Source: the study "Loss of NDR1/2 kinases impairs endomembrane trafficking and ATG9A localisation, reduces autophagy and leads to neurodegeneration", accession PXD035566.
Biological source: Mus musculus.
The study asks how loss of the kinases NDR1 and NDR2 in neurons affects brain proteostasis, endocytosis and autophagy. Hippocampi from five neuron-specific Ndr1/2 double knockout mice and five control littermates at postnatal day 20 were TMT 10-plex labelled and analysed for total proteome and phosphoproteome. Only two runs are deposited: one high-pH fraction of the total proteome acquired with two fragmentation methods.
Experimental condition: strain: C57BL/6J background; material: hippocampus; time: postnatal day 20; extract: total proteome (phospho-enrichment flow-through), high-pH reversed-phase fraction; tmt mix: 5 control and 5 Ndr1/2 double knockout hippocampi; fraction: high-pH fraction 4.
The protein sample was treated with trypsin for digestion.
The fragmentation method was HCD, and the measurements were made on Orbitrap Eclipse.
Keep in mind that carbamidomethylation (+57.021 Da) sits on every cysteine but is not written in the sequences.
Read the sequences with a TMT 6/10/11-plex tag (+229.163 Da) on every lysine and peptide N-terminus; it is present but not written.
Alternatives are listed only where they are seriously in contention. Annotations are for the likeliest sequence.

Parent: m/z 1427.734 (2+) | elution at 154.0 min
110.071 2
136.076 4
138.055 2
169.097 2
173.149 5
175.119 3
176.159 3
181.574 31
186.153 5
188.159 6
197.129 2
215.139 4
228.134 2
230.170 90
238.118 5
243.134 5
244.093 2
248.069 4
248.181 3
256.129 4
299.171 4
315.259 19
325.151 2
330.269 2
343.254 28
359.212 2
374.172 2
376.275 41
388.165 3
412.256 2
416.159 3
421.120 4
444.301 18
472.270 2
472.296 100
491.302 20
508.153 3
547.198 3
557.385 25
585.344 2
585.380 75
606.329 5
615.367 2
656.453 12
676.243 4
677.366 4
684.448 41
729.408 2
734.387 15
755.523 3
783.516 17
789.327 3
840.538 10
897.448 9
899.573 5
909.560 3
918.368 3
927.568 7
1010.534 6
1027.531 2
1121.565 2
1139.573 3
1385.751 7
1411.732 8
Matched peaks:
mz,ion
376.275,y1+ +K
491.302,y2+ +D
606.329,y3+ +D
677.366,y4+ +A
734.387,y5+ +G
897.448,y6+ +Y
1010.534,y7+ +L
1139.573,y8+ +E
343.254,b1+ +L
472.296,b2+ +E
585.380,b3+ +L
684.448,b4+ +V
783.516,b5+ +V
840.538,b6+ +G
927.568,b7+ +S
1121.565,y8-H2O+
909.560,b7-H2O+
315.259,a1+
444.301,a2+
557.385,a3+
656.453,a4+
755.523,a5+
899.573,a7+
169.097,internal PA
215.139,internal EL-CO
238.118,internal SPA-H2O
243.134,internal EL
244.093,internal GAD
248.069,internal SC
256.129,internal SPA
374.172,internal MEL
416.159,internal PASC
421.120,internal CME
508.153,internal SCME
547.198,internal PASCM
676.243,internal PASCME
136.076,imm Y
230.170,cleaved tag
ID: LELVVGSPASCMELELYGADDK - 99%
Mods: only the fixed ones | Share of listed intensity explained: 85% | Cleavages seen: 15 of 21 | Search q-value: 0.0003 | Protein's organism: Mus musculus | Order not fixed by the main ion series: P8-L14